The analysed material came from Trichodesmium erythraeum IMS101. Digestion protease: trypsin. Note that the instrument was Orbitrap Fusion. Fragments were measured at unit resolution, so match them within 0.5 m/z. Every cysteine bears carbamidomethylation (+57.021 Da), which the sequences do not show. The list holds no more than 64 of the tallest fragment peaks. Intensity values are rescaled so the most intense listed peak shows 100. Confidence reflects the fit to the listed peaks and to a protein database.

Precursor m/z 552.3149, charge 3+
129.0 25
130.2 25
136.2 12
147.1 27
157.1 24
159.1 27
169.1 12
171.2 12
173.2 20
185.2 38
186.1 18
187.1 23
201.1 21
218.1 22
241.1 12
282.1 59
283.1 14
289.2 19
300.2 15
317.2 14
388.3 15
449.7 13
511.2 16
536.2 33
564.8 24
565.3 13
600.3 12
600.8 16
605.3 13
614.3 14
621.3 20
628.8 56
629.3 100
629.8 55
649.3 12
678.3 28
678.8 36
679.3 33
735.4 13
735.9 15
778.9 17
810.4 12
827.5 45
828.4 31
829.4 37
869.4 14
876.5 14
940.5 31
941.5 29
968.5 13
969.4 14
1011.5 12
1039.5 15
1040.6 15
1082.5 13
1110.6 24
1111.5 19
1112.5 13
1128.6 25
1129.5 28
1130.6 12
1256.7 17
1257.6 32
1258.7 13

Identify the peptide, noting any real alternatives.
1. VSLVGAGMIGRPEVAAK | 99%

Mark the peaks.
629.3  y13(2+)
282.1  b3-H2O
827.5  y8
678.8  y14(2+)
536.2  y10(2+)
940.5  y9
147.1  y1
159.1  a2
129.0  y1-H2O
1128.6  y11
564.8  y11(2+)
187.1  b2
218.1  y2
201.1  y2-NH3
289.2  y3
1256.7  y13
778.9  y16(2+)
600.8  y12(2+)
388.3  y4
300.2  b3
614.3  y6
735.4  y15(2+)
810.4  b9-H2O or y8-NH3
169.1  b2-H2O